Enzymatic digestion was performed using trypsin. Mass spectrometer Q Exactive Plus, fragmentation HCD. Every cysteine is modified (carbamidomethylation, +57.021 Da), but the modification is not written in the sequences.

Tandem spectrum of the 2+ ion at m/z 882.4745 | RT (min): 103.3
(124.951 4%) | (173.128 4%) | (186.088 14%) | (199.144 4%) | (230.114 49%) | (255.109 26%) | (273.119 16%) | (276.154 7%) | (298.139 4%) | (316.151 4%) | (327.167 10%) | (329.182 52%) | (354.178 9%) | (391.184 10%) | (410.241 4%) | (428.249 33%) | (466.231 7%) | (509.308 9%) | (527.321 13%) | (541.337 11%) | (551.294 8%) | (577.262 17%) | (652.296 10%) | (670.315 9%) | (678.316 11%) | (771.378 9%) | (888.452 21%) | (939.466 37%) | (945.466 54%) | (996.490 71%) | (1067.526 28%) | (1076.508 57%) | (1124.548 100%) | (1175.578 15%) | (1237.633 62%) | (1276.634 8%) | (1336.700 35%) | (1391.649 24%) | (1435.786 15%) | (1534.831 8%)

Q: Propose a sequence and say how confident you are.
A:
1. TQVVVLGAGPAGYSAAFR 0.99

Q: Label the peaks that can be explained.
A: 199.144 is internal-VV; 230.114 is b2; 329.182 is b3; 410.241 is b4-H2O; 428.249 is b4; 509.308 is b5-H2O; 527.321 is b5; 551.294 is y5; 771.378 is y7; 939.466 is y9; 996.490 is y10; 1067.526 is y11; 1124.548 is y12; 1237.633 is y13; 1336.700 is y14; 1534.831 is y16
Probable second peptide in the scan: ANSVDTVMGPLTWDEK [z=2] - 186.088 is b2; 273.119 is b3; 276.154 is y2; 391.184 is y3; 577.262 is y4; 888.452 is y7; 945.466 is y8; 1076.508 is y9; 1175.578 is y10; 1391.649 is y12